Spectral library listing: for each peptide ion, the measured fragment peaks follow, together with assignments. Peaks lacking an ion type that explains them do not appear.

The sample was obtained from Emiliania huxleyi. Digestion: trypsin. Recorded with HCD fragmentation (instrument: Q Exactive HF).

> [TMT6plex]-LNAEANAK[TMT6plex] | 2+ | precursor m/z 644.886
-----
- 230.170 (100%) (intact tag)
- 315.259 (11%) (a1)
- 343.254 (13%) (b1)
- 376.276 (16%) (y1)
- 429.303 (3%) (a2)
- 447.313 (7%) (y2)
- 457.297 (11%) (b2)
- 500.339 (4%) (a3)
- 528.335 (7%) (b3)
- 561.356 (5%) (y3)
- 629.382 (4%) (a4)
- 632.393 (6%) (y4)
- 657.377 (8%) (b4)
- 728.413 (3%) (b5)
- 842.457 (4%) (b6)
- 946.515 (3%) (y7)
-----
Certainty: firm, 99%

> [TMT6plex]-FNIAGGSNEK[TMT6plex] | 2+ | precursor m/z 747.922
-----
- 120.081 (3%) (imm. F)
- 230.171 (100%) (intact tag)
- 349.244 (12%) (a1)
- 376.276 (23%) (y1)
- 377.239 (19%) (b1)
- 463.287 (8%) (a2)
- 487.308 (2%) (y2-H2O)
- 491.282 (29%) (b2)
- 505.319 (3%) (y2)
- 576.371 (15%) (a3)
- 604.366 (11%) (b3)
- 619.361 (3%) (y3)
- 675.403 (7%) (b4)
- 789.447 (2%) (b6)
- 820.436 (6%) (y6)
- 891.474 (8%) (y7)
- 1004.557 (3%) (y8)
- 1118.598 (2%) (y9)
-----
Certainty: firm, 99%